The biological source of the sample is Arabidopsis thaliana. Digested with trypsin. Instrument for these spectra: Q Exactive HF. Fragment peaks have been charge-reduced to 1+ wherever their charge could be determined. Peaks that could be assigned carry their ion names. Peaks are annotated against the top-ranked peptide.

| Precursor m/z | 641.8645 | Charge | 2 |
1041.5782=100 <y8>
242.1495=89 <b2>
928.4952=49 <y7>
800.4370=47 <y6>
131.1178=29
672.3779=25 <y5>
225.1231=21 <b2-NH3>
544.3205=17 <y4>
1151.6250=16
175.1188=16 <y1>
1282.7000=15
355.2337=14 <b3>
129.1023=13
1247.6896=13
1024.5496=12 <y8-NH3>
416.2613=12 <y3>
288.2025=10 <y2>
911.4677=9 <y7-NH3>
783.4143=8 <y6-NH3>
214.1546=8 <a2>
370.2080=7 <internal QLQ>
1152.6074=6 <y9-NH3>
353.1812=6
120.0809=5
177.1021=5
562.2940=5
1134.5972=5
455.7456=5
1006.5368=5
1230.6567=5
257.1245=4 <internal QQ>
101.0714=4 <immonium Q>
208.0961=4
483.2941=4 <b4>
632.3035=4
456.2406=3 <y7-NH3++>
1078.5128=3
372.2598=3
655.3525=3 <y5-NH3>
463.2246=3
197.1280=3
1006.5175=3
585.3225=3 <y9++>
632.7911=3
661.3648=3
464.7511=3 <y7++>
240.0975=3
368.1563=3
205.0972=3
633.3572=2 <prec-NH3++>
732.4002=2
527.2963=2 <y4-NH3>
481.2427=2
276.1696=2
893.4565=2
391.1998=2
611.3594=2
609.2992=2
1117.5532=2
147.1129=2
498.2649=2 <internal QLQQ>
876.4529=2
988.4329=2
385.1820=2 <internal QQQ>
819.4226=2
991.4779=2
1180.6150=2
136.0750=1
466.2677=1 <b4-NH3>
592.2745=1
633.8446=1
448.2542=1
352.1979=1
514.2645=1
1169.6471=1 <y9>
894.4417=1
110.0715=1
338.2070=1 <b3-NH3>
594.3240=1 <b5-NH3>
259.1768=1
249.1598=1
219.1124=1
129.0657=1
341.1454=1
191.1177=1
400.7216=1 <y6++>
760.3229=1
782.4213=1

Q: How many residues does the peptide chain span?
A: 10 residues.

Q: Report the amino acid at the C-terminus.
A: Arginine, symbol R.

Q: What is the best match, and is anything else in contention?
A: LQLQQQQQLR (confidence 99%)

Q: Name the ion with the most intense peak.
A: It is y8 at m/z 1041.5782: the last 8 residues (LQQQQQLR), charge 1+.